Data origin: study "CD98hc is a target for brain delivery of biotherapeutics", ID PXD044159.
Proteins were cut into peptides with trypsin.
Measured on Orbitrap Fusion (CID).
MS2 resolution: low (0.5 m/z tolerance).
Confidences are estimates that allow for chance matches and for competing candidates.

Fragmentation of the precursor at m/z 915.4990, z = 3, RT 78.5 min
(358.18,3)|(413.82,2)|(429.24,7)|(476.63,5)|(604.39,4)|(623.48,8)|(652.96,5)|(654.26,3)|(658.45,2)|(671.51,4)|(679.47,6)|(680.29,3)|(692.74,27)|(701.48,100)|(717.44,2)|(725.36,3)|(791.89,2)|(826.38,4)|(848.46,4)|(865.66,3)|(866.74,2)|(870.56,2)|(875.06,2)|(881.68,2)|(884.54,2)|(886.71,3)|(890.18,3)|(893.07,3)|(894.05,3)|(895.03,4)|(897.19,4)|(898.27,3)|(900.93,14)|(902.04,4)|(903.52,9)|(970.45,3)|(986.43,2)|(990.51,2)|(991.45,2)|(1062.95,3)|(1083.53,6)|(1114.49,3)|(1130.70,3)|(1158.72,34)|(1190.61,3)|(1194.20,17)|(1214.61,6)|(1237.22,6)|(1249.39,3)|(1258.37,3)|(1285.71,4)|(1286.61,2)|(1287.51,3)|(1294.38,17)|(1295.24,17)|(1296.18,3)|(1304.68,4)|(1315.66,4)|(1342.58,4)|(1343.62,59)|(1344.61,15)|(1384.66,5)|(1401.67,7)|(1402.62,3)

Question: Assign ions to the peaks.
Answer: 1304.68 [y_12]; 652.96 [y_12(2+)]; 1401.67 [y_13]; 701.48 [y_13(2+)]; 1158.72 [y_22(2+)]; 1194.20 [y_23(2+)]; 358.18 [b_1]; 429.24 [b_2]; 654.26 [b_4]; 725.36 [b_5]; 826.38 [b_6]; 970.45 [b_8]; 1083.53 [b_9]; 1214.61 [b_10]; 1343.62 [b_11]; 1237.22 [b_22(2+)]; 1285.71 [b_23(2+)]; 848.46 [y_7-NH3]; 1190.61 [y_11-NH3]; 1315.66 [a_11]; 692.74 [y_13-NH3(2+) or y_13-H2O(2+)]; 1344.61 [b_11 M+1]; 1402.62 [y_13 M+1]

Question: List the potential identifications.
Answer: (+229.16)-QAPQATSGLMEPPGPSTPIVQRPR
Confidence in the match: 99%

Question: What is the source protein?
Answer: Synapsin-3 (SYN3, O14994), residues 69 to 92.

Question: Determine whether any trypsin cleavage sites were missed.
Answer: Missed sites: 0.

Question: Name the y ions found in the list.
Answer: y12, y13, y22 and y23.

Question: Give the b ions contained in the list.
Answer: b1, b2, b4, b5, b6, b8, b9, b10, b11, b22 and b23.